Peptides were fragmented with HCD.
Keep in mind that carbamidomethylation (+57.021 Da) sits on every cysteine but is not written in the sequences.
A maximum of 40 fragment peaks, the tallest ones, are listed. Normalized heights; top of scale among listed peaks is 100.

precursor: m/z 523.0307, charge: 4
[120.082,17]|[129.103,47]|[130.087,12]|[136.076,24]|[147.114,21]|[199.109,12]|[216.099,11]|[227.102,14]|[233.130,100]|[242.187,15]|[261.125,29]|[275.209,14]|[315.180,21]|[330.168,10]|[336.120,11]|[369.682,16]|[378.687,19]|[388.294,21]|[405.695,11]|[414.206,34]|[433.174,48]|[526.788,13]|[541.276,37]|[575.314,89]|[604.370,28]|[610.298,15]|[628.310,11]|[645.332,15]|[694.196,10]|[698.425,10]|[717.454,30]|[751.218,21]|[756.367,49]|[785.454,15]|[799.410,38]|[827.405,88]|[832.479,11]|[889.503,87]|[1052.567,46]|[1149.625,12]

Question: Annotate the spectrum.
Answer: 147.11 (y1), 275.21 (y2), 388.29 (y3), 604.37 (y5), 717.45 (y6), 832.48 (y7), 889.50 (y8), 1052.57 (y9), 526.79 (y9(2+)), 1149.63 (y10), 575.31 (y10(2+)), 315.18 (b3), 541.28 (b5), 628.31 (b6), 756.37 (b7), 378.69 (b7(2+)), 827.41 (b8), 414.21 (b8(2+)), 129.10 (y1-H2O), 130.09 (y1-NH3), 610.30 (b6-H2O), 369.68 (b7-H2O(2+)), 405.70 (b8-NH3(2+)), 799.41 (a8), 199.11 (internal PE-CO), 216.10 (internal SQ), 227.10 (internal PE), 233.13 (internal PY-CO), 242.19 (internal LK), 261.13 (internal PY), 330.17 (internal ISE), 336.12 (internal YGD), 433.17 (internal PYGD), 136.08 (Y immonium)

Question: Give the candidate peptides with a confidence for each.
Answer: ASRPESQALPYGDISELKK
How sure: secure

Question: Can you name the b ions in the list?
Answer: b3, b5, b6, b7 and b8.

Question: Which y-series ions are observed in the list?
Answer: y1, y2, y3, y5, y6, y7, y8, y9 and y10.

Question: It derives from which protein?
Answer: N-acetylgalactosaminyltransferase 7 (GALNT7, Q86SF2), residues 482 to 500.